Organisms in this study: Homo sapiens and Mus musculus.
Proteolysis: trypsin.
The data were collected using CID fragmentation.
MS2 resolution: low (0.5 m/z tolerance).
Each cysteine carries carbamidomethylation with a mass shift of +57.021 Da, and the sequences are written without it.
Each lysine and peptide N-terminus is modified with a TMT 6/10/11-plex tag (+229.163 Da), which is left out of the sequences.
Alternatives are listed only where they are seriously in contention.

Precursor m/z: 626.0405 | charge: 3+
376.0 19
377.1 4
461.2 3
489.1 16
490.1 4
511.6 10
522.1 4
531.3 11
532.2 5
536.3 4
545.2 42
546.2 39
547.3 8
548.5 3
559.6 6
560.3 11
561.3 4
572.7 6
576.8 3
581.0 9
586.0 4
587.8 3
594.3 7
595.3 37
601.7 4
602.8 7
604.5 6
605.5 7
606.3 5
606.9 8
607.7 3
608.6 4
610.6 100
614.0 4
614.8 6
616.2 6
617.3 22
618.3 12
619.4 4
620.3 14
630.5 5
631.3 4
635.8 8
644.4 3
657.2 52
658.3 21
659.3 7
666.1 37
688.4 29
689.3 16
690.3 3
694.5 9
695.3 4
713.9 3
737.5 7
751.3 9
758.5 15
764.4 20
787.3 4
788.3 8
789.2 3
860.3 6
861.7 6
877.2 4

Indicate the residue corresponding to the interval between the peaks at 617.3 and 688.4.
It works out to 71.1, which fits alanine (A) (residue mass 71.0).

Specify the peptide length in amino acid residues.
14 residues long.

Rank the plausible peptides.
QIADTPPHVAAGLK - high, 99%

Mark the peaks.
376.0 is y1 | 377.1 is y1 M+1 | 489.1 is y2 | 490.1 is y2 M+1 | 511.6 is y8++ | 545.2 is b8++ | 560.3 is y9++ | 595.3 is b9++ | 610.6 is y10++ | 617.3 is y4 | 618.3 is y4 M+1 | 657.2 is b4 | 658.3 is b4 M+1 | 666.1 is b11++ | 688.4 is y5 | 689.3 is y5 M+1 | 694.5 is b12++ or y12-H2O++ | 787.3 is y6

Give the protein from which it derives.
Splicing factor 45 (Rbm17, Q8JZX4, Mus musculus), residues 67 to 80.